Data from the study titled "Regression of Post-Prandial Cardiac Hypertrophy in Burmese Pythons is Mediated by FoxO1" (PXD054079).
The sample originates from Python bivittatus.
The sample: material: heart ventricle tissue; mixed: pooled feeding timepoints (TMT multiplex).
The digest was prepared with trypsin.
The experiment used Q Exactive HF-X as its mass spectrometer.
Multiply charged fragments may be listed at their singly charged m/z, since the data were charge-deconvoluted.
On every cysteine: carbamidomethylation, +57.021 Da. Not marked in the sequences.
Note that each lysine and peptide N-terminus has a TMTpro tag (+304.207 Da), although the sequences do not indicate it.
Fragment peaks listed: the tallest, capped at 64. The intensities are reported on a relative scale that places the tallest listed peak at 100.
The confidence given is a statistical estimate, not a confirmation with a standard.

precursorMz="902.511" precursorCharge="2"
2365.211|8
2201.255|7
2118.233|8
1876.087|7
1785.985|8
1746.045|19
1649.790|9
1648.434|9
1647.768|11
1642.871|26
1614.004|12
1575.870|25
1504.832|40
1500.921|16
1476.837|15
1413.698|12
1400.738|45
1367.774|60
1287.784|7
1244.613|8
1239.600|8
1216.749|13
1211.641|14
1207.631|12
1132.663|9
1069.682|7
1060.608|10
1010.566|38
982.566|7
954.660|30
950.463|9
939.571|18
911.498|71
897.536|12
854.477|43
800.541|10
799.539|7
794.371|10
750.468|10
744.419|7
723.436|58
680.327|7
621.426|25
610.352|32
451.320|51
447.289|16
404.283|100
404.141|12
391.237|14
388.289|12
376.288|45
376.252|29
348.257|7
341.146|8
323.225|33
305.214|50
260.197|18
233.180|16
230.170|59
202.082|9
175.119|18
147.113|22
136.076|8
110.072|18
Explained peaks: y1 (451.320); y3 (621.426); y4 (750.468); y5 (897.536); y6 (1060.608); y9 (1400.738); b1 (404.283); b4 (744.419); a1 (376.288); int(PNE) (341.146); immonium Y (136.076); cleaved tag (305.214)
Peptide call: VPNEYFQ(+0.98)GLK (99%)
Modified residues: deamidation on Q7
Theoretical neutral mass: 1803.0064 Da
Share of listed intensity explained: 27%
Cleavages seen: 6 of 9
Organism: Python bivittatus
Residues whose order the peaks leave open: P2-E4, G8-L9